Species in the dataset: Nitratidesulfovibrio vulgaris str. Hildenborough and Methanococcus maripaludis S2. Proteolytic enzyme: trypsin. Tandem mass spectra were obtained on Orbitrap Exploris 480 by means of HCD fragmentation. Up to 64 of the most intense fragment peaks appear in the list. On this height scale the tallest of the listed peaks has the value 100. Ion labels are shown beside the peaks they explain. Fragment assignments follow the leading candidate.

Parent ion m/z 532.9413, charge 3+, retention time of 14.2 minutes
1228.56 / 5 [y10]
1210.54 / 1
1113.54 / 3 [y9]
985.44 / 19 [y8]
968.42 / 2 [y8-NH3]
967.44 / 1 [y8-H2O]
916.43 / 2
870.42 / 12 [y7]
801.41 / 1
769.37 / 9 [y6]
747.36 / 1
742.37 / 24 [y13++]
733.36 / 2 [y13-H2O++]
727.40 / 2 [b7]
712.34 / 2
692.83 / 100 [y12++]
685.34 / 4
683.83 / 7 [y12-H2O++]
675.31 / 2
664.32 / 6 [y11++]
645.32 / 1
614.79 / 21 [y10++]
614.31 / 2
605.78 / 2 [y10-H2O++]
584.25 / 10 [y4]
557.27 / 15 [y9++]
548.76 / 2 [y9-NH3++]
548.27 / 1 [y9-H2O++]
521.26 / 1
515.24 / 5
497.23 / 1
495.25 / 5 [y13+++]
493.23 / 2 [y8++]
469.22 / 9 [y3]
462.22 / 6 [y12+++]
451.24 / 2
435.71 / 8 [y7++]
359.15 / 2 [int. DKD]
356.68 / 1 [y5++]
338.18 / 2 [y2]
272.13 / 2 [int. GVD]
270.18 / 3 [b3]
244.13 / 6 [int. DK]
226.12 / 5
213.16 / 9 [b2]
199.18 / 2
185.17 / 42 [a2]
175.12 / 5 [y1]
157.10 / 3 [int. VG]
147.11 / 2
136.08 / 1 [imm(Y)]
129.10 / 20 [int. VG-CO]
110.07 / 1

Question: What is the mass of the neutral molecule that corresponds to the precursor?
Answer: It is 1595.802 Da, since (m/z − 1.00728) × 3 gives that value.

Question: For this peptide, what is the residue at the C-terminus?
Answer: Arginine, symbol R.

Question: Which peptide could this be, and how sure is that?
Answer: LVGVDKDTGKDMYR
Assignment confidence: 0.99
Other possibilities: none close